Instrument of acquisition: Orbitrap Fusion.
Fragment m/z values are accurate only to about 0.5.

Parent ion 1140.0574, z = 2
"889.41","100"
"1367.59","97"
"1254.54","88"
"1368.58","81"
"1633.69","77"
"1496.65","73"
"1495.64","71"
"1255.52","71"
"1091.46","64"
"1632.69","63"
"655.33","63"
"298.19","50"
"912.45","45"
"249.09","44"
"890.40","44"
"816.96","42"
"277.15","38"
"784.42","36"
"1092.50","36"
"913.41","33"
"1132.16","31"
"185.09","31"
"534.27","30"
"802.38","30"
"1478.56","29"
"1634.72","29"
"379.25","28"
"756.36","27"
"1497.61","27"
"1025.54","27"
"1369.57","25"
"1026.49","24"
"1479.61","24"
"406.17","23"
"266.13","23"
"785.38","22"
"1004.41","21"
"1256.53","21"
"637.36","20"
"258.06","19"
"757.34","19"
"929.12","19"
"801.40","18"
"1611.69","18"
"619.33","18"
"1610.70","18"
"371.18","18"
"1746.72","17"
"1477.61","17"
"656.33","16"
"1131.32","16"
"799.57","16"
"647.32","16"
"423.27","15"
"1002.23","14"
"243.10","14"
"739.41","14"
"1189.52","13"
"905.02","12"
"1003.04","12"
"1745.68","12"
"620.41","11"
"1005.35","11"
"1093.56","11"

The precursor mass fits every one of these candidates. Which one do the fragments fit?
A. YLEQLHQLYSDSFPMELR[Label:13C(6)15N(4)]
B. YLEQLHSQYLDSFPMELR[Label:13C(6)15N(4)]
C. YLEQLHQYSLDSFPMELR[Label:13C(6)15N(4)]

A, sequence YLEQLHQLYSDSFPMELR[Label:13C(6)15N(4)]. A count of matched b and y ions gives 23 for A, 18 for B and 20 for C.

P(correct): 99%
Interpreted peaks:
ion	m/z
y1	185.09
a2	249.09
b2	277.15
y2	298.19
b3	406.17
b4	534.27
a5	619.33
y5-18	637.36
b5	647.32
y5	655.33
y5+i	656.33
b12^2 or y12-18^2	739.41
a6	756.36
b6	784.42
y6	802.38
y13^2	816.96
y7	889.41
y7+i	890.40
b7	912.45
b7+i	913.41
y16^2	1002.23
y8	1004.41
y8+i	1005.35
b8	1025.54
y9	1091.46
y9+i	1092.50
precursor-18^2	1131.32
y10	1254.54
y10+i	1255.52
y11	1367.59
y11+i	1368.58
b12	1477.61
y12-17	1478.56
y12-17+i	1479.61
y12	1495.64
y12+i	1496.65
y13	1632.69
y13+i	1633.69
y14	1745.68